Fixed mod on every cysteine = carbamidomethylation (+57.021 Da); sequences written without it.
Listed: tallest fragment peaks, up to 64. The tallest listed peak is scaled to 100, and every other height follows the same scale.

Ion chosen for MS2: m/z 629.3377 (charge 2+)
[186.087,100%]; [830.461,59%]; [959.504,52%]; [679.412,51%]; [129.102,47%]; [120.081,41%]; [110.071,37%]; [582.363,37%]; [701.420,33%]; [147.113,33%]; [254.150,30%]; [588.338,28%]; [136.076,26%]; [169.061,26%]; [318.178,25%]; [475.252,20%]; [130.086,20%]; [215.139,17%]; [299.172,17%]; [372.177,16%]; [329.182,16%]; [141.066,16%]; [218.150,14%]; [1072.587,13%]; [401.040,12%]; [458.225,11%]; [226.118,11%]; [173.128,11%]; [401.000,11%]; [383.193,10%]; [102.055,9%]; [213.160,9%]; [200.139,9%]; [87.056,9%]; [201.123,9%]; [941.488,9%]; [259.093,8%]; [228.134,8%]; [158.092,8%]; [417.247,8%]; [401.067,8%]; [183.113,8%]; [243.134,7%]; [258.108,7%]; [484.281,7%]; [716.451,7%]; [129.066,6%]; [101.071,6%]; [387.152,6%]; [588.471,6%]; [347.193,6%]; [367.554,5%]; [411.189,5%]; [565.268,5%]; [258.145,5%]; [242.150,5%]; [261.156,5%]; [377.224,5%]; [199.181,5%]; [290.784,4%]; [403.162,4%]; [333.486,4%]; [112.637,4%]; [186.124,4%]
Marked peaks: 147.113 = y1 +K, 218.150 = y2 +A, 347.193 = y3 +E, 475.252 = y4 +Q, 588.338 = y5 +L, 701.420 = y6 +L, 830.461 = y7 +E, 959.504 = y8 +E, 1072.587 = y9 +I, 186.087 = b2 +AN, 299.172 = b3 +I, 129.102 = y1-18, 130.086 = y1-17, 200.139 = y2-18, 201.123 = y2-17, 329.182 = y3-18, 458.225 = y4-17, 941.488 = y8-18, 169.061 = b2-17, 411.189 = b4-17, 158.092 = a2, 215.139 = IE-28 internal, 228.134 = NI internal, 242.150 = LQ internal, 243.134 = IE internal, 258.108 = QE internal, 259.093 = EE internal, 372.177 = IEE internal, 87.056 = N immonium, 101.071 = Q immonium, 102.055 = E immonium
Candidates, best first: {"ANIEELLQEAK": 0.99}
Modified residues: none; Elemental formula: C54H92N14O20; Mass error: -0.3 ppm; Bonds covered: 9 of 10; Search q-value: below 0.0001; Neutral mass: 1256.661 Da; Stretches of unproven order: A1-N2

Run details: The specimen is from Schistosoma mansoni. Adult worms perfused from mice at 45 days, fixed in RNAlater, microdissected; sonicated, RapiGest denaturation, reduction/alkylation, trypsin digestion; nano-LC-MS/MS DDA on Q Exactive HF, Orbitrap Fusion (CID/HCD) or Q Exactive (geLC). Experimental condition: material: esophageal fragment; time: adult, 45 days after mouse infection. The protein sample was treated with trypsin for digestion.